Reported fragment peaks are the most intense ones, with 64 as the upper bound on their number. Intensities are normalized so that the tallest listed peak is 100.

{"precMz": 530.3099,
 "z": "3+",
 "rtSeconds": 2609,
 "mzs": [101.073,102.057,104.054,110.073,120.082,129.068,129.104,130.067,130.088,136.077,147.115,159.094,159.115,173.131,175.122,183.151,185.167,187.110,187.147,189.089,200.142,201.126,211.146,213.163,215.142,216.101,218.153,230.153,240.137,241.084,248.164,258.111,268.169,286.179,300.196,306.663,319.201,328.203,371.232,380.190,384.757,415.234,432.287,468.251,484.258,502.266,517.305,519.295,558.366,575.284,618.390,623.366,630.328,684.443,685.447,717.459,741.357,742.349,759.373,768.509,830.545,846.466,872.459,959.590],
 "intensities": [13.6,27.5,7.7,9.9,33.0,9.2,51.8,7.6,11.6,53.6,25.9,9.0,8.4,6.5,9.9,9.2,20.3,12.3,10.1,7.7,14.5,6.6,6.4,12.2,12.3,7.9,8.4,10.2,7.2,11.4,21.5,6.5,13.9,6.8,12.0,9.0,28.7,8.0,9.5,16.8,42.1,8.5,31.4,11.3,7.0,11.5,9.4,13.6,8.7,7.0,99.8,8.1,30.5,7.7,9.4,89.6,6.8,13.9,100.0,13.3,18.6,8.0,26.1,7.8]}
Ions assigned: y1 (147.115), y2 (248.164), y3 (319.201), y4 (432.287), y6 (618.390), y7 (717.459), y8 (830.545), y9 (959.590), b3 (328.203), b4 (415.234), b5 (502.266), b6 (630.328), b7 (759.373), b7++ (380.190), b8 (872.459), y1-H2O (129.104), y1-NH3 (130.088), y2-H2O (230.153), b2-NH3 (240.137), b2-H2O++ (120.082), b5-H2O (484.258), b6-H2O++ (306.663), b7-H2O (741.357), b7-NH3 (742.349), internal VS-CO (159.115), internal IV-CO (185.167), internal VS (187.110), internal IV (213.163), internal SQ (216.101), internal QE (258.111), internal VSV-H2O (268.169), internal VSV (286.179), internal IVS (300.196), internal SVLA (371.232), imm Q (101.073), imm E (102.057)
Likeliest peptide: KQASSQEIVSVLATK - 99%
Monoisotopic mass: 1587.8832 Da
Precursor mass error: +15.5 ppm
Explained intensity: 71%
Cleavages seen: 11 of 14
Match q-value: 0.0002
Protein: CopY/TcrY family copper transport repressor (RAK27_05980, A0AAW9JX34)
Organism: Carnobacterium maltaromaticum
Observed mass: 1587.908 Da
Residues whose order the peaks leave open: K1-A3, S10-V11

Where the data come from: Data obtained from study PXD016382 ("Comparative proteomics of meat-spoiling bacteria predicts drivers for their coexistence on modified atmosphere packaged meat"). Sample details: material: bacterial cells; medium: meat simulation medium; time: exponential growth phase. The digest was prepared with trypsin. Instrument: Q Exactive HF-X (fragmentation by HCD).